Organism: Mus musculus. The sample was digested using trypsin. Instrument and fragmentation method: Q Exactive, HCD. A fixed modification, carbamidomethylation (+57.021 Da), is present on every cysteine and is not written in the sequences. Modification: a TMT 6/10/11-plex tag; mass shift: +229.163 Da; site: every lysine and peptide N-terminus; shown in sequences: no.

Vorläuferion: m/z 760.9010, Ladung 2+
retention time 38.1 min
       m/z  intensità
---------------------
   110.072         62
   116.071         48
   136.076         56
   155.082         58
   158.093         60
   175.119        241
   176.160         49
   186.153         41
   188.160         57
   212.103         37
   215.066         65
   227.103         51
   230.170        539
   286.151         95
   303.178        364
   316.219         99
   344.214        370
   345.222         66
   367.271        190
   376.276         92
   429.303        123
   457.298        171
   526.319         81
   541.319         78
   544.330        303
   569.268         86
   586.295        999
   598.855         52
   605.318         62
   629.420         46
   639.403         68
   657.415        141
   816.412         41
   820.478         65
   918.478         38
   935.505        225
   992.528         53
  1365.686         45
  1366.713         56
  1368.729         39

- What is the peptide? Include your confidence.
  1) NLSIYDGPEQR (confident)

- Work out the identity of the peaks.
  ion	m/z
immonium Y	136.076
int GP	155.082
y1-NH3	158.093
y1	175.119
int PE	227.103
intact tag	230.170
y2-NH3	286.151
y2	303.178
a1	316.219
b1	344.214
a2	429.303
b2	457.298
b3-H2O	526.319
b3	544.330
y5-NH3	569.268
y5	586.295
a4	629.420
b4-H2O	639.403
b4	657.415
b5	820.478
b6-NH3	918.478
b6	935.505
b7	992.528

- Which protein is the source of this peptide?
  Electron transfer flavoprotein-ubiquinone oxidoreductase, mitochondrial (Etfdh, Q921G7), residues 548 to 558.

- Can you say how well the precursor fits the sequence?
  Referenced to the computed m/z of 760.8990, the error is +2.7 ppm.